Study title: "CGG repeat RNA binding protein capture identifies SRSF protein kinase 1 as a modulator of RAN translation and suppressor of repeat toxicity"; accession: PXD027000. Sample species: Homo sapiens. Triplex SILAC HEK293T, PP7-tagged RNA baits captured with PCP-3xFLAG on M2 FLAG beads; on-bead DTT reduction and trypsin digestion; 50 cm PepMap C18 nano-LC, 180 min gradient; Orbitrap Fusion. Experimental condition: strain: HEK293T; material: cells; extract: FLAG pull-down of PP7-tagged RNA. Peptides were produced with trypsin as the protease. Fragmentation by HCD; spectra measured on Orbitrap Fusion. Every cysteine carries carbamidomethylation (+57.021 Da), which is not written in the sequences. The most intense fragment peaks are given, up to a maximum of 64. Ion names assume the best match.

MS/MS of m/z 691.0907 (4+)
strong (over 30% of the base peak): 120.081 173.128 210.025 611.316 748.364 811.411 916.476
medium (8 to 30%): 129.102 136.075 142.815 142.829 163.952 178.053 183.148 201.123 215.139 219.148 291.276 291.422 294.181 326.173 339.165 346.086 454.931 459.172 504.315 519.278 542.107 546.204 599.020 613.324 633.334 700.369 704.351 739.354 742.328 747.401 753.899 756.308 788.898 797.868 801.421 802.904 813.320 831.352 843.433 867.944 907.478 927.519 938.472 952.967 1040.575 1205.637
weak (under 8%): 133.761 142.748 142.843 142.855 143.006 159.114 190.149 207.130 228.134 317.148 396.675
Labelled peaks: 294.181 (y(2) +FK), 504.315 (y(4) +PI), 747.401 (y(6) +NE), 1205.637 (y(10)), 753.899 (y(13)++ +ATE), 811.411 (y(14)++ +D), 867.944 (y(15)++ +L), 916.476 (y(16)++ +P), 611.316 (y(16)+++), 201.123 (b(2) +SL), 546.204 (b(5) +DDD), 831.352 (b(8) +LDG), 129.102 (y(1)-H2O), 802.904 (y(14)-NH3++), 907.478 (y(16)-H2O++), 756.308 (b(7)-H2O), 813.320 (b(8)-H2O), 173.128 (a(2)), 346.086 (int. DDD), 459.172 (int. LDDD), 120.081 (imm(F))
Interpretation: SLDDDLDGVPLDATEDSKKNEPIFK - probable, 90%
Elemental formula: C119H189N29O46
Precursor error: -0.2 ppm
Bonds covered: 11 of 24
Taxon: Homo sapiens
Precursor neutral mass: 2760.334 Da
Order not fixed by the main ion series: S1-L2, L6-G8, A13-E15, D16-K19, N20-E21, P22-I23, F24-K25